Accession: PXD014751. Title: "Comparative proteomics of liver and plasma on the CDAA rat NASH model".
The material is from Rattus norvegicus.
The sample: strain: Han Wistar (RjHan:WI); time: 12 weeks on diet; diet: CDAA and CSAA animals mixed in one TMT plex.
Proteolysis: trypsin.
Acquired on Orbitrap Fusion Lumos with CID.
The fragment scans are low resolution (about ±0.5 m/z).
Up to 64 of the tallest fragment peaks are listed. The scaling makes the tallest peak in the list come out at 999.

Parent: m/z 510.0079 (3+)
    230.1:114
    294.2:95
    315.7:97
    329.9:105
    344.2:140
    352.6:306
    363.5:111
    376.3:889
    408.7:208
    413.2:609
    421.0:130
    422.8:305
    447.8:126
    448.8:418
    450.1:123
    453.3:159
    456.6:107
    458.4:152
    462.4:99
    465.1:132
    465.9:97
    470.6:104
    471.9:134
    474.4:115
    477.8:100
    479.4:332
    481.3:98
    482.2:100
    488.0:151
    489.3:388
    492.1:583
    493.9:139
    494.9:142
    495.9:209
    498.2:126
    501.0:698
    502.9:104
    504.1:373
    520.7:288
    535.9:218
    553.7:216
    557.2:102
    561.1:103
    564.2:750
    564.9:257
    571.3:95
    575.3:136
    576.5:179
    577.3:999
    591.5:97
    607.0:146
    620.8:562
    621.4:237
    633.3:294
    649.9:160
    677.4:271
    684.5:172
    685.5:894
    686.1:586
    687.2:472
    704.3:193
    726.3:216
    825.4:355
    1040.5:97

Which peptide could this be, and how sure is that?
* (tmt)-K(tmt)AWLLGLLR, almost certain, 99%

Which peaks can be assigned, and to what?
230.1 y4++, 294.2 b1++, 329.9 b2++, 422.8 b3++, 458.4 y4, 479.4 b4++, 504.1 precursor-H2O+++, 535.9 b5++, 564.2 b6++, 571.3 y5, 620.8 b7++, 677.4 b8++, 684.5 y6

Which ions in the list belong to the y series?
y4, y5 and y6.

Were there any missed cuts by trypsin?
1 left uncut: after K1.